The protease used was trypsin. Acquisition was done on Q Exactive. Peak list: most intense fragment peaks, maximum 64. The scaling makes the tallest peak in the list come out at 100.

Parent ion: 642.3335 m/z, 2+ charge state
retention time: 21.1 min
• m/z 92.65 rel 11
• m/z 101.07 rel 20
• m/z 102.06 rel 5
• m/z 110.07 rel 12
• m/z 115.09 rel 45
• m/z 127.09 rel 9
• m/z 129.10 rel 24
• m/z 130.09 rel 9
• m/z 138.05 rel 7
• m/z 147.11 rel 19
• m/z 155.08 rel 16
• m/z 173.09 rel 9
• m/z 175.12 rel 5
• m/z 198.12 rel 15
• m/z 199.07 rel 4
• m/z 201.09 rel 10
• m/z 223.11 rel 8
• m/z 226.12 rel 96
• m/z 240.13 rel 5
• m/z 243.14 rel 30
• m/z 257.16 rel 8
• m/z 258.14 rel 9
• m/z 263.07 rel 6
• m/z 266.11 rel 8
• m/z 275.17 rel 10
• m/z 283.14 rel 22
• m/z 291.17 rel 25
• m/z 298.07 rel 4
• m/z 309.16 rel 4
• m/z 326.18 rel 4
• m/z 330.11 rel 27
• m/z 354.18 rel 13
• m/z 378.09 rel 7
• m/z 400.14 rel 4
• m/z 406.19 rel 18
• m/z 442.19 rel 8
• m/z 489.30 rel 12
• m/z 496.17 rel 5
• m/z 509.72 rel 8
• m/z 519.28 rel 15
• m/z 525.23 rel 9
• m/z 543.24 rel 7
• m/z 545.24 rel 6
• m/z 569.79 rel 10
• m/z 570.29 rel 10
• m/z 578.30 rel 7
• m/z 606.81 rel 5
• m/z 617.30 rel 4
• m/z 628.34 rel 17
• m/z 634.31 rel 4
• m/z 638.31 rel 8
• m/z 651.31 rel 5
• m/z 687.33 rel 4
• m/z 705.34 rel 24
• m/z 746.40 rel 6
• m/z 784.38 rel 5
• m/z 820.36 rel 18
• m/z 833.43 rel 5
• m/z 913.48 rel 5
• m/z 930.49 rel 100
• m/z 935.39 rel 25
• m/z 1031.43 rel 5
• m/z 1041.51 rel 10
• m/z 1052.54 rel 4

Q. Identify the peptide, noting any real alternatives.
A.
#1 AGPQPSGAETIQK, probability 0.99

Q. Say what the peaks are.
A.
930.49,y9
226.12,b3
129.10,y1-H2O
283.14,GPQ internal
101.07,a2
147.11,y1
198.12,a3
354.18,b4
489.30,y4
570.29,y11-NH3++ isotope
569.79,y11-NH3++
1041.51,y10-NH3
275.17,y2
258.14,y2-NH3
130.09,y1-NH3
442.19,PSGAE internal
257.16,y2-H2O
578.30,y11++
543.24,PSGAET internal
746.40,y7
833.43,y8
606.81,y12++
102.06,E immonium
326.18,a4

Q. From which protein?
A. General vesicular transport factor p115 (USO1, A0A671WUZ8), residues 13 to 25.

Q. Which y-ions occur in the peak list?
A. y1, y2, y4, y7, y8, y9, y11 and y12.